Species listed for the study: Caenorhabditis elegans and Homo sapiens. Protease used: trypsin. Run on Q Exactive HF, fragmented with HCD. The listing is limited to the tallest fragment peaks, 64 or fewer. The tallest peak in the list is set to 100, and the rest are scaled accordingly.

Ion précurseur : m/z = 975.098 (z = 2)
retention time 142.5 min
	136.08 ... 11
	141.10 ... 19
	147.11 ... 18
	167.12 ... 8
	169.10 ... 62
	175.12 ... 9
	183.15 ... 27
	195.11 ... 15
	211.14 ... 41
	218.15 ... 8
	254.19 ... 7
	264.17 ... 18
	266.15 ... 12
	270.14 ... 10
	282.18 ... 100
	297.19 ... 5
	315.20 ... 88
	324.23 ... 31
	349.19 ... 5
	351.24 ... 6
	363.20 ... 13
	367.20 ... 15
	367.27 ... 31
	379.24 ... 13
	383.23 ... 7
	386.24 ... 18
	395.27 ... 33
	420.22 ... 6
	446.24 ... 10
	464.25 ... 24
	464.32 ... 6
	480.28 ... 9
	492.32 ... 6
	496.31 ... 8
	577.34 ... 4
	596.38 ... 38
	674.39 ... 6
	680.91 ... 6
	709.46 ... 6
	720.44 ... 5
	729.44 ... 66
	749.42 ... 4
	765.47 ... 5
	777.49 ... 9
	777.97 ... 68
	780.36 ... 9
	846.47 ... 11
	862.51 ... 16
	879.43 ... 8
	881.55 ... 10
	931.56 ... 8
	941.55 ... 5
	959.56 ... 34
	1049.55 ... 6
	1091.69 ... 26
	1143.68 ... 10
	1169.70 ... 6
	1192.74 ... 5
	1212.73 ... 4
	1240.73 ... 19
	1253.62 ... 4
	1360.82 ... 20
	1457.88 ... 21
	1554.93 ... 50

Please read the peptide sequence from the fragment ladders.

In neutral form, the 2+ precursor at m/z 975.098 has a mass of 1948.181 Da.

y ions in order from the C-terminus, measured from water plus a proton (19.018):
y1 147.11: +128.09 = K
y2 218.15: +71.04 = A
y3 315.20: +97.05 = P
y4 386.24: +71.04 = A
y6 596.38: +210.14 = a mass that would fit L/I + P
y7 709.46: +113.08 = L/I
y9 881.55: +172.09 = a mass that would fit A + T
y11 1091.69: +210.14 = a mass that would fit L/I + P
y12 1192.74: +101.05 = T
y14 1360.82: +168.08 = a mass that would fit A + P
y15 1457.88: +97.06 = P
y16 1554.93: +97.05 = P
Remainder from the last y ion to MH+: 394.26 = an open gap

b ladder, starting at 1.007 for a proton, read from the N-terminus:
b2 169.10: +168.09 = a mass that would fit A + P
b3 282.18: +113.08 = L/I
b4 395.27: +113.09 = L/I
b5 492.32: +97.05 = P
b 1169.70: +677.38 = an open gap
b 1240.73: +71.03 = A

The complement of y 881.55 lies 101.05 from b 1169.70: T

That gives [gap 168.09]LLPP[gap 168.08]T[gap 210.14]TAL[gap 210.14]APAK; these steps do not settle the rest. L = Leu or Ile.

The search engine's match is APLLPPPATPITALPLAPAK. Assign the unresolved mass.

AP accounts for the 168.09 gap (calc. 168.090).
PA accounts for the 168.08 gap (calc. 168.090).
PI accounts for the 210.14 gap (calc. 210.137).
PL accounts for the 210.14 gap (calc. 210.137).
Peptide mass: 1948.176 Da (calculated).

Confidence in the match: 99%
Fragment ions:
282.18  b3
315.20  y3
777.97  y16^2
729.44  y15^2
169.10  b2
1554.93  y16
211.14  internal-PL
596.38  y6
395.27  b4
324.23  internal-PLL
367.27  a4
183.15  internal-PL-28
1091.69  y11
464.25  internal-PPPAT
1457.88  y15
1360.82  y14
1240.73  b13
141.10  a2
147.11  y1
386.24  y4
264.17  b3-18
195.11  internal-PP
367.20  internal-PPAT
379.24  internal-PLAP
363.20  internal-PPPA
266.15  internal-PPA
270.14  internal-PAT
881.55  y9
480.28  internal-PATPI
496.31  internal-PITAL
218.15  y2
167.12  internal-PP-28
383.23  internal-ATPI
254.19  a3
464.32  a5
1169.70  b12
492.32  b5
680.91  y14^2
709.46  y7
297.19  y3-18
1192.74  y12
720.44  y15-18^2
577.34  internal-PPATPI
1212.73  a13